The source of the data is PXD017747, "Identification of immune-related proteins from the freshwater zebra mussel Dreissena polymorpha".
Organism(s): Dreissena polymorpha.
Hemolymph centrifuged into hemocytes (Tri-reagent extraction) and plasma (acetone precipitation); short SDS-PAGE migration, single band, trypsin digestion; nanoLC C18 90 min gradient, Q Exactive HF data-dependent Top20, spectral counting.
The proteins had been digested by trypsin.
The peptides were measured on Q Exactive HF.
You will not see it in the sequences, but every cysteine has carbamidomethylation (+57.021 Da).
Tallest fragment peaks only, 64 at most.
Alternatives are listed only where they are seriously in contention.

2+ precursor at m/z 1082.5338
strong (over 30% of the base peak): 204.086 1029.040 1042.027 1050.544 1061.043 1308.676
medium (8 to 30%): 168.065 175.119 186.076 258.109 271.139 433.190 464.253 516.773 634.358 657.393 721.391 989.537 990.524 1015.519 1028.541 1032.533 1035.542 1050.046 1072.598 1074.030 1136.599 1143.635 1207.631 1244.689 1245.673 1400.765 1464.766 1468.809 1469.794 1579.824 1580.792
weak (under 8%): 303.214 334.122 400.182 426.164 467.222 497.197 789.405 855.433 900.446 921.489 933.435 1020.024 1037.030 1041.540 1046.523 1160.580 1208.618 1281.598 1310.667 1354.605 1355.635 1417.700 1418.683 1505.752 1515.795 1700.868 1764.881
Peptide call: AAQEGGADGVTATNTVSGLM(ox)GLK
Match probability: 0.99
Alternatives: none in contention
Mods: oxidation on M20
Chemical formula: C88H150N26O35S
Error: +2.4 ppm
Share of listed intensity explained: 27%
Backbone bonds with an ion: 11 of 22
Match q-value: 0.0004
Protein: Dihydropyrimidine dehydrogenase [NADP(+)] (DPMN_064055, A0A9D4CCY5)
Taxon: Dreissena polymorpha
Order not shown by the fragments: A1-Q3, G5-D8, G9-V10, T15-V16, G18-L19, M20-K23
Peak labels:
1308.68  y13
1244.69  y13-CH4SO
721.39  y7
1207.63  y12
1074.03  parent-NH3²⁺
1464.77  y15
1136.60  y11
657.39  y7-CH4SO
464.25  y4
1035.54  y10
1400.77  y15-CH4SO
271.14  b3
634.36  y6
1143.64  y12-CH4SO
1072.60  y11-CH4SO
1515.80  y16-CH4SO
1700.87  y19-CH4SO
400.18  b4
497.20  b6-NH3
1764.88  y19
921.49  y9